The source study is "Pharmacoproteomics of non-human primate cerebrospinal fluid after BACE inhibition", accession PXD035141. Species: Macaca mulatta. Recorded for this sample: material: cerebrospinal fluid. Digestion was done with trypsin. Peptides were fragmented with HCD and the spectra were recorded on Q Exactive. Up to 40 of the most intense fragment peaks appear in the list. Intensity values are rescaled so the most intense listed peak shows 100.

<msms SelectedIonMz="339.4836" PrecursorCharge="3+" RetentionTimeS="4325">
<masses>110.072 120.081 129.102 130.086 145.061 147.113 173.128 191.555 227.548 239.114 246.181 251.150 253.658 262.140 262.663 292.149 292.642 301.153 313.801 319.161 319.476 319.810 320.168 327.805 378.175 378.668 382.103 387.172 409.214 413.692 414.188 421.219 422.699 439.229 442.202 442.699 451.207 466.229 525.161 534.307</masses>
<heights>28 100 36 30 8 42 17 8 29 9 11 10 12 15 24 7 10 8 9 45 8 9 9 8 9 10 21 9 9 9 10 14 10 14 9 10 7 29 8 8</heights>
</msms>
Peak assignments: 120.081 (F immonium), 129.102 (y(1)-H2O), 130.086 (y(1)-NH3), 145.061 (a(2)), 147.113 (y(1)), 246.181 (y(2)), 378.175 (y(7)-H2O 2+), 378.668 (y(7)-NH3 2+), 413.692 (y(8)-H2O 2+), 414.188 (y(8)-NH3 2+), 422.699 (y(8) 2+), 442.202 (y(9)-H2O 2+), 442.699 (y(9)-NH3 2+), 451.207 (y(9) 2+)
Leading candidate: DGAGDVAFVK + a calcium ion in place of two protons (+37.947 Da) (site open) - 90%